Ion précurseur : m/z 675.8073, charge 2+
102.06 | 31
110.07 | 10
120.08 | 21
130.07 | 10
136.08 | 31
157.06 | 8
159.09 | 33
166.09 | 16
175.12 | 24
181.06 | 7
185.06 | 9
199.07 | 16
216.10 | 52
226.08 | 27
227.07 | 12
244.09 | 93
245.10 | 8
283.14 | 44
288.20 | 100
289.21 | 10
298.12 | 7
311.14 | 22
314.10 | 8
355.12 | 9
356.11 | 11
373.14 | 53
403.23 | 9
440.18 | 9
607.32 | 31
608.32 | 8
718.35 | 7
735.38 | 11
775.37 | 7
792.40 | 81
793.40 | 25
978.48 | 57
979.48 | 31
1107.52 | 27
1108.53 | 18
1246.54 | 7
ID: Y[+79.9663]QWWRLYR
Reliability: secure, 99%
Alternative assignments: nothing close
Chemical formula: C63H84N17O15P; Share of listed intensity explained: 30%; Cleavages seen: 5 of 7
Peak annotations: y1 (175.12), y4 (607.32), y5 (793.40), y6 (979.48), y7 (1107.52), y1-H2O (157.06), y5-H2O (775.37), b2-NH3 (355.12), a1 (216.10), immonium Y (136.08), immonium W (159.09), y4+i (608.32), y7+i (1108.53)

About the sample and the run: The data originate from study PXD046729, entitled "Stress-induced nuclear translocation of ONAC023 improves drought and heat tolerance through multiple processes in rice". Sample species: Oryza sativa. Conditions of this sample: strain: Zhonghua 11 (japonica); material: seedlings; extract: anti-FLAG immunoprecipitation, in-gel trypsin digest. MS/MS acquired on LTQ Orbitrap Velos. Fragment m/z values are accurate only to about 0.5.